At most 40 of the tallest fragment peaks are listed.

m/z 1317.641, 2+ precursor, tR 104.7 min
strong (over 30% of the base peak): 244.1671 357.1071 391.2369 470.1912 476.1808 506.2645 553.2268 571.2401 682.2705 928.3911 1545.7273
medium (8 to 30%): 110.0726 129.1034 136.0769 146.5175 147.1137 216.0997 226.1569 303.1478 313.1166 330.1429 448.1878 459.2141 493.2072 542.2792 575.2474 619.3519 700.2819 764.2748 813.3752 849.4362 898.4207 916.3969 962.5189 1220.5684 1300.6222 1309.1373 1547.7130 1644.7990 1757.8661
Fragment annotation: [(1545.7273, "y15"), (476.1808, "b4-NH3"), (575.2474, "b5-NH3"), (542.2792, "y5"), (110.0726, "H immonium"), (1220.5684, "y12"), (136.0769, "Y immonium"), (493.2072, "b4"), (303.1478, "y2"), (1309.1373, "precursor-NH3++"), (313.1166, "b3-NH3"), (898.4207, "y8"), (1757.8661, "y17"), (216.0997, "b2"), (1644.7990, "y16"), (330.1429, "b3")]
Candidates:
1) QSNYVN(deam)GIIVPLDGGAHNNQPAAHF	0.80

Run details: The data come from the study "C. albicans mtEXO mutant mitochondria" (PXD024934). The sample was taken from Candida albicans. The sample: material: isolated mitochondria; extract: FASP trypsin digest. Digest: trypsin. Instrument: LTQ Orbitrap Elite; fragmentation: HCD.